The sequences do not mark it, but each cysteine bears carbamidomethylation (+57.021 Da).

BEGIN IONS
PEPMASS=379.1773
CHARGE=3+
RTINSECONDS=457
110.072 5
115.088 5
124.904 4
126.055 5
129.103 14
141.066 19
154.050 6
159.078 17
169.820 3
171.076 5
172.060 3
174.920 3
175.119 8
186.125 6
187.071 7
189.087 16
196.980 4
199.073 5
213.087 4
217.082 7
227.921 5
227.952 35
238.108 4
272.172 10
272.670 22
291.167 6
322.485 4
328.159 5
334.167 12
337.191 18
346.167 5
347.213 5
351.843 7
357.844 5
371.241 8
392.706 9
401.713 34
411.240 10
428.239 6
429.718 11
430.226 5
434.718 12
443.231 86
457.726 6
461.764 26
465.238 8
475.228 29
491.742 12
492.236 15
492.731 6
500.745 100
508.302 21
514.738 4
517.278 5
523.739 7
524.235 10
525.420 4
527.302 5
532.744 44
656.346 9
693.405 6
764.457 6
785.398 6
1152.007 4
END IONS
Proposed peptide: ADM[Oxidation]EEVRNR [secure]
PTMs: oxidation on M3
Calculated mass: 1134.5088 Da
Mass error: +1.1 ppm
Share of listed intensity explained: 53%
Bonds covered: 6 of 8
Residues whose order the peaks leave open: V6-N8
Annotation: 500.745 y8-CH4SO(2+); 443.231 y7-CH4SO(2+); 532.744 y8(2+); 401.713 y6(2+); 475.228 y7(2+); 272.670 y4(2+); 337.191 y5(2+); 159.078 a2; 524.235 y8-NH3(2+); 392.706 y6-H2O(2+); 656.346 y5-NH3; 175.119 y1; 523.739 y8-H2O(2+); 187.071 b2; 428.239 y3-NH3; 785.398 y6-NH3; 357.844 parent-CH4SO(3+); 527.302 y4-NH3

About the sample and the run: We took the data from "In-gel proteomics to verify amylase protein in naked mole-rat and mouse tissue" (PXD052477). The study's record names Mus musculus and Heterocephalus glaber. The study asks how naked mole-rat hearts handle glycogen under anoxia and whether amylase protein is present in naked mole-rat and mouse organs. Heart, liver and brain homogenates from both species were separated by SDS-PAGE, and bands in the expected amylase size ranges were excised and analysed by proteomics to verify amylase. Sample details: extract: in-gel tryptic digest. The digesting enzyme was trypsin. Spectra were recorded on Orbitrap Exploris 480 using HCD fragmentation.